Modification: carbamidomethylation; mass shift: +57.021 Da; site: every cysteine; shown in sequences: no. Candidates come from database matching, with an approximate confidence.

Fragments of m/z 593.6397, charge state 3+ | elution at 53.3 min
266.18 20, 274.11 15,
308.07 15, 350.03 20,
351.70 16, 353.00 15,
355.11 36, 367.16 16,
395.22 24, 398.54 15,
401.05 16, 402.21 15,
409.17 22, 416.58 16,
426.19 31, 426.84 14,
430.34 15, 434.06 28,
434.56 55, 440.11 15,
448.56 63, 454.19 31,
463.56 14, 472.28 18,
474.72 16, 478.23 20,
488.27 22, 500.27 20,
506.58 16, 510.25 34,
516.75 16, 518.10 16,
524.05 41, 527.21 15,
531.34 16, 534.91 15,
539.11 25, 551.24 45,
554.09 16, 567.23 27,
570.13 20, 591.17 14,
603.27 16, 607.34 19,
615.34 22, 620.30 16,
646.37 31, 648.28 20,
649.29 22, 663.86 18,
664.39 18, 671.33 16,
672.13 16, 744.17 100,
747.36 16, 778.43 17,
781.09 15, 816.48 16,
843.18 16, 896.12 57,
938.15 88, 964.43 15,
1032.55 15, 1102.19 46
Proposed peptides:
#1 VCGHPPVTDGIDTLGLK - 90%
Theoretical neutral mass: 1777.9033 Da | Mass error: -3.4 ppm | Share of listed intensity explained: 15% | Bond coverage: 8 of 16 | Neutral mass: 1777.897 Da | Order not shown by the fragments: V1-G3, T8-D9, G10-I11, T13-K17
Ion assignments: {"531.34": "y5", "646.37": "y6", "816.48": "y8", "1032.55": "y10", "488.27": "y14+++", "454.19": "b4", "551.24": "b5", "648.28": "b6", "747.36": "b7", "620.30": "a6"}

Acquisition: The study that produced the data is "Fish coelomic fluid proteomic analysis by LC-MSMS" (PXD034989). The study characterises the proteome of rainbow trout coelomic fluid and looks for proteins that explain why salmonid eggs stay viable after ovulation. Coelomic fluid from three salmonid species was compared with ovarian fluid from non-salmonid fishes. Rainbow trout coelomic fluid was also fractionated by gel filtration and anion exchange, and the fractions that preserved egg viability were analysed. Proteins were cut into peptides with trypsin. Instrument used: timsTOF Pro.